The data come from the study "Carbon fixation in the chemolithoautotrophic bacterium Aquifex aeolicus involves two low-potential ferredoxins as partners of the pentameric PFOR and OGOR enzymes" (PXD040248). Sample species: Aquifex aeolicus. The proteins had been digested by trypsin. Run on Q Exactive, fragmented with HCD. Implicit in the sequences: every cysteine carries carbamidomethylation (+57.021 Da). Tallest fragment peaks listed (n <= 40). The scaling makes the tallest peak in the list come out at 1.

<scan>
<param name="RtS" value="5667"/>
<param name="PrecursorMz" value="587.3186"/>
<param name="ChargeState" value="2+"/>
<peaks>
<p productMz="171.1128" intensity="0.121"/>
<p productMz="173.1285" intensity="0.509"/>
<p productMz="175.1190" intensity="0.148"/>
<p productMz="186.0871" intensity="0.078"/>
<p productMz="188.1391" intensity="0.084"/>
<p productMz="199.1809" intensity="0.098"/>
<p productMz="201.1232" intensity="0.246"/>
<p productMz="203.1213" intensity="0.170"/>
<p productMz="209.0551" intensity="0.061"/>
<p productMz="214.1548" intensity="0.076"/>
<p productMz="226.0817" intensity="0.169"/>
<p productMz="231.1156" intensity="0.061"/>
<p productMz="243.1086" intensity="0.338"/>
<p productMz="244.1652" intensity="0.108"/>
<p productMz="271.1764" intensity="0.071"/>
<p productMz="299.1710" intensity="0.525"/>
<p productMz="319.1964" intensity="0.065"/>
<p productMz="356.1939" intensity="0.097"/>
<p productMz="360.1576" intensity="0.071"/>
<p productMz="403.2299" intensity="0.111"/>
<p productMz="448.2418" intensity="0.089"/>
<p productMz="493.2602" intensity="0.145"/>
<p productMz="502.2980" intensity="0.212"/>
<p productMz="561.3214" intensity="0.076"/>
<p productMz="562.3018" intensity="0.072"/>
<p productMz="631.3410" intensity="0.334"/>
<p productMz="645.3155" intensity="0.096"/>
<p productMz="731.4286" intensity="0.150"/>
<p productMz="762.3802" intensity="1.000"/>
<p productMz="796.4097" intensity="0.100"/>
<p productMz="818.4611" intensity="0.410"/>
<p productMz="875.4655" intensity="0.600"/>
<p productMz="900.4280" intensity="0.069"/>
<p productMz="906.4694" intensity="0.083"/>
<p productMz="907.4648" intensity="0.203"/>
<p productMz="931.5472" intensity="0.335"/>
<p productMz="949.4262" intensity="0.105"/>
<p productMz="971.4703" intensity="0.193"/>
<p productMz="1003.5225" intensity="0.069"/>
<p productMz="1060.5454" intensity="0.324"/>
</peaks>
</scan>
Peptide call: LGQIMEVVER (prob. 99%)
Modifications: none
Molecular formula: C50H88N14O16S
Calculated mass: 1172.6223 Da
Mass error: +0.3 ppm
Cleavages seen: 8 of 9
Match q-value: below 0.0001
From protein: Uncharacterized protein aq_1849 (aq_1849, O67701)
Residues: 123-132
Protein's organism: Aquifex aeolicus
Labelled peaks:
m/z 175.12: y1 +R
m/z 403.23: y3 +VE
m/z 502.30: y4 +V
m/z 631.34: y5 +E
m/z 762.38: y6 +M
m/z 875.47: y7 +I
m/z 1003.52: y8 +Q
m/z 1060.55: y9 +G
m/z 171.11: b2 +LG
m/z 299.17: b3 +Q
m/z 493.26: y8-H2O++
m/z 271.18: a3
m/z 186.09: GQ internal
m/z 360.16: MEV internal
Another precursor seems to contribute: NQLSGLLEATK (2+), giving b2 243.11, y3 319.20, b3 356.19, y4 448.24, y5 561.32, y7 731.43, y8 818.46, y9 931.55